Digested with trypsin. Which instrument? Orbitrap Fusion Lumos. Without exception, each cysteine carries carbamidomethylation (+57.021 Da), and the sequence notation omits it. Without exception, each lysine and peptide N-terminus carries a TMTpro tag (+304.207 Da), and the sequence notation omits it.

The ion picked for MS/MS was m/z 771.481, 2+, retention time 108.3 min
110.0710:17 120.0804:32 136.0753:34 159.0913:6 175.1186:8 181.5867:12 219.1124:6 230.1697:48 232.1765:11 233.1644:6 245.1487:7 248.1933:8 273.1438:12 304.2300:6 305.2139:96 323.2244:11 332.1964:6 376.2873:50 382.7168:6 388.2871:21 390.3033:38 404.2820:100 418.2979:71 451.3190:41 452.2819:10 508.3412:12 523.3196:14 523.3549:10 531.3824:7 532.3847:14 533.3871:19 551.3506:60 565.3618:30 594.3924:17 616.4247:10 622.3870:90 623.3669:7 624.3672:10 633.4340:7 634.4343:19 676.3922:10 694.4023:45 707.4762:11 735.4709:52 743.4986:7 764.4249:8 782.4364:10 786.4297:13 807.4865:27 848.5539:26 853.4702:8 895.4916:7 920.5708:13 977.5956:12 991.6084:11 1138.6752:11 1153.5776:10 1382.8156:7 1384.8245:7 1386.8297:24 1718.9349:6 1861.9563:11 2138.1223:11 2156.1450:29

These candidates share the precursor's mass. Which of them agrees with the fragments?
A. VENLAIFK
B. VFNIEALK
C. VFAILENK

C

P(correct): 99%
Ion assignments: 120.0804 (imm(F)); 219.1124 (internal-FA); 305.2139 (tag ion); 332.1964 (internal-FAI); 376.2873 (a1); 404.2820 (b1); 451.3190 (y1); 523.3549 (a2); 551.3506 (b2); 565.3618 (y2); 594.3924 (a3); 622.3870 (b3); 676.3922 (y3-H2O); 694.4023 (y3); 707.4762 (a4); 735.4709 (b4); 807.4865 (y4); 848.5539 (b5); 920.5708 (y5); 977.5956 (b6); 991.6084 (y6); 1138.6752 (y7)
Probably co-isolated: FATASADGQIFIYDGK/3 at m/z 771.42, with 508.3412 (y2); 523.3196 (b2); 623.3669 (y3); 624.3672 (b3); 782.4364 (b5); 786.4297 (y4); 853.4702 (b6); 1153.5776 (b9)